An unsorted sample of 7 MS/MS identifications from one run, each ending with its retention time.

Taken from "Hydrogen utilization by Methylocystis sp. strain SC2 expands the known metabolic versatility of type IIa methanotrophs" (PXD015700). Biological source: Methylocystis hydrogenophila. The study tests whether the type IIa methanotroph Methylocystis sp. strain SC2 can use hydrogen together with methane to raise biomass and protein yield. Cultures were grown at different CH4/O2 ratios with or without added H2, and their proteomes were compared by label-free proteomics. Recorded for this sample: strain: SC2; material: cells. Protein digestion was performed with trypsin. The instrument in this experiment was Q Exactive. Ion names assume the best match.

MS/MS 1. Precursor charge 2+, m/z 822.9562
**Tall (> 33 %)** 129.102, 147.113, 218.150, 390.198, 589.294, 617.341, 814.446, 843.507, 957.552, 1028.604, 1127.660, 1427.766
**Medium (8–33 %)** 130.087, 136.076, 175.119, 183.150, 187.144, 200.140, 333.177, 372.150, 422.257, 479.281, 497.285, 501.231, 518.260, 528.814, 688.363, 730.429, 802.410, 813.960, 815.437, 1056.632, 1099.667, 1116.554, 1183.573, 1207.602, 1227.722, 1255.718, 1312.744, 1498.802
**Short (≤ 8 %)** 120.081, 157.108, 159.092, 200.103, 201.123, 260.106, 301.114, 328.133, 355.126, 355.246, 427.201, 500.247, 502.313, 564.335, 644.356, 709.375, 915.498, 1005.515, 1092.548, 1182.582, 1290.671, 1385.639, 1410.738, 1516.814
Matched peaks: y1 +K (147.113), y2 +A (218.150), y3 +D (333.177), y4 +G (390.198), y5 +Q (518.260), y6 +A (589.294), y7 +V (688.363), y8 +N (802.410), y9 +I (915.498), y12 +FDL (1290.671), b3 +RVV (355.246), b4 +F (502.313), b5 +D (617.341), b6 +L (730.429), b7 +I (843.507), b7²⁺ (422.257), b8 +N (957.552), b8²⁺ (479.281), b9²⁺ +V (528.814), b10 +A (1127.660), b10²⁺ (564.335), b11 +Q (1255.718), b12 +G (1312.744), b13 +D (1427.766), b14 +A (1498.802), y1-H2O (129.102), y1-NH3 (130.087), y2-H2O (200.140), y2-NH3 (201.123), y5-H2O (500.247), y5-NH3 (501.231), b13-NH3 (1410.738), a10 (1099.667), a11 (1227.722), prec-H2O²⁺ (813.960), prec-NH3²⁺ (814.446), int(AQ) (200.103), int(QGD) (301.114), int(AQGD) (372.150), immonium F (120.081)
Proposed peptide: RVVFDLINVAQGDAK, confident
Recorded at 78.1 min

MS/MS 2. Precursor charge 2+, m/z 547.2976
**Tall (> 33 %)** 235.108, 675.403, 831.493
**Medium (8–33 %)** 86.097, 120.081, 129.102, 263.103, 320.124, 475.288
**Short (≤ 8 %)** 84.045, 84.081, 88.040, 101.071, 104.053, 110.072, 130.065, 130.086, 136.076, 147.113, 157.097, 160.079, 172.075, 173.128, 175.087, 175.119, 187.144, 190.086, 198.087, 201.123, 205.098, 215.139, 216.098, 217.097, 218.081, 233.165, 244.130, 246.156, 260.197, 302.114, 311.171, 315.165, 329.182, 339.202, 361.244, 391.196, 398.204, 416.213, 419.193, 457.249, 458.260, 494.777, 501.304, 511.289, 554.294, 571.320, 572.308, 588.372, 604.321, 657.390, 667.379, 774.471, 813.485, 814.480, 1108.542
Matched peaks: y1 +K (147.113), y2 +I (260.197), y3 +T (361.244), y4 +N (475.288), y5 +I (588.372), y6 +S (675.403), y7 +V (774.471), y8 +G (831.493), b2 +DF (263.103), b3 +G (320.124), b4 +V (419.193), y1-H2O (129.102), y1-NH3 (130.086), y4-NH3 (458.260), y6-H2O (657.390), y8-H2O (813.485), b3-H2O (302.114), a1 (88.040), a2 (235.108), a4 (391.196), int(GV) (157.097), int(SI-CO) (173.128), int(TI-CO) (187.144), int(NT-H2O) (198.087), int(SI) (201.123), int(FG) (205.098), int(TI) (215.139), int(NT) (216.098), int(GVS) (244.130), int(INT-H2O) (311.171), int(SIN) (315.165), int(INT) (329.182), int(SINT) (416.213), immonium K-NH3 (84.081), immonium L/I (86.097), immonium F (120.081)
Proposed peptide: DFGVSINTIK, confident
Recorded at 68.0 min

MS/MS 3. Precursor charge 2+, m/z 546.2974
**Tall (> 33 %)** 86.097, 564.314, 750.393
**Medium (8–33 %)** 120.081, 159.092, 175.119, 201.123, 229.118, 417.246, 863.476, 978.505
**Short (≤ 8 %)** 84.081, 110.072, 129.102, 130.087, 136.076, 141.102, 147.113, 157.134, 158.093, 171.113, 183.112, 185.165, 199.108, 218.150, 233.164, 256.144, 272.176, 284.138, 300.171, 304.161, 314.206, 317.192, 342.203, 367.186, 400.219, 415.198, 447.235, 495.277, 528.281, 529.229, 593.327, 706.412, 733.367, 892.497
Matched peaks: y1 +R (175.119), y2 +E (304.161), y3 +I (417.246), y4 +F (564.314), y5 +W (750.393), y6 +I (863.476), y7 +D (978.505), b2 +ID (229.118), b3 +I (342.203), b4 +W (528.281), y1-NH3 (158.093), y3-NH3 (400.219), y5-NH3 (733.367), y5-NH3²⁺ (367.186), a2 (201.123), a3 (314.206), int(IW-CO) (272.176), int(IW) (300.171), int(DIW) (415.198), immonium L/I (86.097), immonium F (120.081), immonium W (159.092)
Proposed peptide: IDIWFIER, confident
Recorded at 95.1 min

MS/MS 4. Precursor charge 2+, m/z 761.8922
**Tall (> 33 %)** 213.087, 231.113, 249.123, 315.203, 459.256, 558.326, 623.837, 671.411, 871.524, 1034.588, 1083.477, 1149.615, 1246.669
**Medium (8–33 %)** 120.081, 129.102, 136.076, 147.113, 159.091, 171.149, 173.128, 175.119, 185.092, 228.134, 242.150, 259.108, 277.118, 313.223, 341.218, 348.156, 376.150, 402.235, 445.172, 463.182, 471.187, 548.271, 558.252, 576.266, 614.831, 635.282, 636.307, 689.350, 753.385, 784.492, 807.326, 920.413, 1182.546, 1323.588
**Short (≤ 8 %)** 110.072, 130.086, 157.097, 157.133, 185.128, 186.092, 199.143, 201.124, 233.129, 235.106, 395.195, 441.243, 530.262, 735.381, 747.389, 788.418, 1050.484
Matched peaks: y1 +K (147.113), y3 +PA (315.203), y4 +S (402.235), y5 +G (459.256), y6 +V (558.326), y7 +I (671.411), y8 +L (784.492), y9 +S (871.524), y10 +Y (1034.588), y11 +D (1149.615), y12 +P (1246.669), y12²⁺ (623.837), b2 +EF (277.118), y1-H2O (129.102), y1-NH3 (130.086), y2-NH3 (201.124), y5-H2O (441.243), y12-H2O²⁺ (614.831), b2-H2O (259.108), b4-H2O (471.187), a2 (249.123), prec-NH3²⁺ (753.385), int(VG) (157.097), int(SP) (185.092), int(PD) (213.087), int(PDY) (376.150), int(PDYS) (463.182), int(PDYSL) (576.266), int(PDYSLI) (689.350), immonium F (120.081), immonium Y (136.076)
Proposed peptide: EFPDYSLIVGSPAK, confident
Recorded at 84.0 min

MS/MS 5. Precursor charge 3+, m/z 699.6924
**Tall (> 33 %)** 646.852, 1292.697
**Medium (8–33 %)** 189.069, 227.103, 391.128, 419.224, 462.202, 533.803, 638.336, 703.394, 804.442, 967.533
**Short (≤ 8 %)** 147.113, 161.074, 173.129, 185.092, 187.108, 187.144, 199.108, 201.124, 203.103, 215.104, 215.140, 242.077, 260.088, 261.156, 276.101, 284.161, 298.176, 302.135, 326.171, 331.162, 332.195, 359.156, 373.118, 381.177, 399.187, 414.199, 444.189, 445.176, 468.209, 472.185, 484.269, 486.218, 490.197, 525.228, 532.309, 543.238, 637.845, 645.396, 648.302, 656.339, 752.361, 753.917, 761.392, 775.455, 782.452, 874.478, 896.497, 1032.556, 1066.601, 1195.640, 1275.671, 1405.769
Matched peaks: y1 +K (147.113), y3 +GG (261.156), y4 +A (332.195), y5 +S (419.224), y6 +I (532.309), y7 +L (645.396), y8 +H (782.452), y9 +N (896.497), y10 +A (967.533), y10²⁺ (484.269), y11 +V (1066.601), y11²⁺ (533.803), y12 +E (1195.640), y13 +P (1292.697), y13²⁺ (646.852), y14 +I (1405.769), y14²⁺ (703.394), y15²⁺ +T (753.917), y16²⁺ +T (804.442), b2 +MG (189.069), b3 +S (276.101), b4 +D (391.128), b5 +V (490.197), y2-NH3 (187.108), y13-NH3 (1275.671), y13-H2O²⁺ (637.845), y13-NH3²⁺ (638.336), b4-H2O (373.118), b5-H2O (472.185), a2 (161.074), a5 (462.202), int(VT-CO) (173.129), int(TT-H2O) (185.092), int(TI-CO) (187.144), int(PE-CO) (199.108), int(VT) (201.124), int(TT) (203.103), int(DV) (215.104), int(TI) (215.140), int(PE) (227.103), int(GSD-H2O) (242.077), int(GSD) (260.088), int(SDV) (302.135), int(PEV) (326.171), int(GSDV) (359.156), int(EVAN) (414.199)
Proposed peptide: MGSDVTTIPEVANHLISAGGK, confident
Recorded at 83.3 min

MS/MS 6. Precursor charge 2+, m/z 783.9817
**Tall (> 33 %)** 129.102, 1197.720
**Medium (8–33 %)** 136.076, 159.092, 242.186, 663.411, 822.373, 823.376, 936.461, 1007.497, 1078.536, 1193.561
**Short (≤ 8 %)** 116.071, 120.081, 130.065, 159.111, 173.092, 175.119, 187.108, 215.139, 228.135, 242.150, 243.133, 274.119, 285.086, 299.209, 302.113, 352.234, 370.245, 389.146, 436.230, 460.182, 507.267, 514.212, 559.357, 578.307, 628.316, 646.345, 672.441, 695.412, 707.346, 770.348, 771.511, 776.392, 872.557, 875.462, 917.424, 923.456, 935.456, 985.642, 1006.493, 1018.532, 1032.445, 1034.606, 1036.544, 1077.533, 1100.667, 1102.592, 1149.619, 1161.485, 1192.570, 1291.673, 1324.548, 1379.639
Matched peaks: y1 +R (175.119), y5 (559.357), y6 +I (672.441), y7 +V (771.511), y8 +T (872.557), y9 +I (985.642), y10 +D (1100.667), y11 +P (1197.720), y12²⁺ +K (663.411), b3 +AGL (242.150), b4 +K (370.245), b7 +PDI (695.412), b4-H2O (352.234), int(GLK) (299.209)
Proposed peptide: AGLKPDITVIVATIR, confident
Recorded at 88.9 min

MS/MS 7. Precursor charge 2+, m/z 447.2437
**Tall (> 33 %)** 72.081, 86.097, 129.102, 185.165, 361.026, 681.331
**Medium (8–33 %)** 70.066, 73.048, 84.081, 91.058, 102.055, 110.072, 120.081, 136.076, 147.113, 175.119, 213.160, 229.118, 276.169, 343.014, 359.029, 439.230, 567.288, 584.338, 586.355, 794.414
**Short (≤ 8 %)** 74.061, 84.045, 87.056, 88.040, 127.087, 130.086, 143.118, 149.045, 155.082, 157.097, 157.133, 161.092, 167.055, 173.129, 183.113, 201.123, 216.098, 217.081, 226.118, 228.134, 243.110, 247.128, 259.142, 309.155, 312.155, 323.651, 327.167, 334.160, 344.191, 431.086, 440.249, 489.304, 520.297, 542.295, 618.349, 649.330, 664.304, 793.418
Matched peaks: y1 +R (175.119), y2 +T (276.169), y3 +Y (439.230), y4 +Q (567.288), y5 +N (681.331), y6 +L (794.414), b2 +VL (213.160), y2-NH3 (259.142), y5-NH3 (664.304), a2 (185.165), int(LN) (228.134), int(NQ) (243.110), immonium V (72.081), immonium T (74.061), immonium Q-NH3 (84.045), immonium L/I (86.097), immonium N (87.056), immonium Y (136.076)
Proposed peptide: VLNQYTR, confident
Recorded at 23.9 min